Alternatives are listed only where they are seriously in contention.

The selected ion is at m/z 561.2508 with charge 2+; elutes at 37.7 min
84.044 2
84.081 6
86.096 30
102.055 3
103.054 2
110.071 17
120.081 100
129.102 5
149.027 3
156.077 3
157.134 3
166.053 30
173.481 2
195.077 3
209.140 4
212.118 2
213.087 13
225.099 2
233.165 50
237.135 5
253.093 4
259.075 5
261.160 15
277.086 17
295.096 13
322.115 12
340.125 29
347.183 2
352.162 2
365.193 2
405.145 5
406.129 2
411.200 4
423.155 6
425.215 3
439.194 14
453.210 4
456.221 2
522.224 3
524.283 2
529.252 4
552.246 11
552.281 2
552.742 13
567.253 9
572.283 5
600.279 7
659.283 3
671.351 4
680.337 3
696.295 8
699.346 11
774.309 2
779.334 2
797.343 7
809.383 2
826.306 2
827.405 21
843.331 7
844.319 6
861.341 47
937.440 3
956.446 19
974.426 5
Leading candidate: FLSDHVQEM(ox)
Estimated confidence: 99%
Modifications: oxidation on M9 | Monoisotopic mass: 1120.4859 Da | Precursor mass error: +1.0 ppm | Bonds covered: 8 of 8 | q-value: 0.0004 | Source protein: Transmembrane protein 268 (TMEM268, Q5VZI3) | Location: 209-217 | Organism: Homo sapiens
Fragment matches: y1 = 166.053, y2 = 295.096, y3 = 423.155, y4 = 522.224, y5 = 659.283, y6 = 774.309, y7 = 861.341, y8 = 974.426, b2 = 261.160, b5 = 600.279, b6 = 699.346, b7 = 827.405, b8 = 956.446, y2-H2O = 277.086, y3-H2O = 405.145, y3-NH3 = 406.129, y7-CH4SO = 797.343, y7-H2O = 843.331, y7-NH3 = 844.319, a2 = 233.165, a5 = 572.283, a6 = 671.351, parent-CH4SO++ = 529.252, parent-H2O++ = 552.246, parent-NH3++ = 552.742, int. HV-CO = 209.140, int. DH-CO = 225.099, int. HV = 237.135, int. DH = 253.093, int. SDH-H2O = 322.115, int. SDH = 340.125, int. DHV = 352.162, int. HVQ = 365.193, int. SDHV = 439.194, int. LSDH = 453.210, immonium E-H2O = 84.044, immonium L/I = 86.096, immonium E = 102.055, immonium H = 110.071, immonium F = 120.081

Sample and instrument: The biological source of the sample is Homo sapiens. Sample details: run type: fraction series; strain: SK-N-MC expressing HLA-A*02:01; material: cells; health: Ewing sarcoma; treatment: interferon gamma; dose: 100 IU/mL; time: 24 h; extract: HLA class I peptides (bb7.2 immunoprecipitation); fraction: 7. There was no protease digestion in this experiment. MS/MS on Orbitrap Fusion, fragmentation by HCD.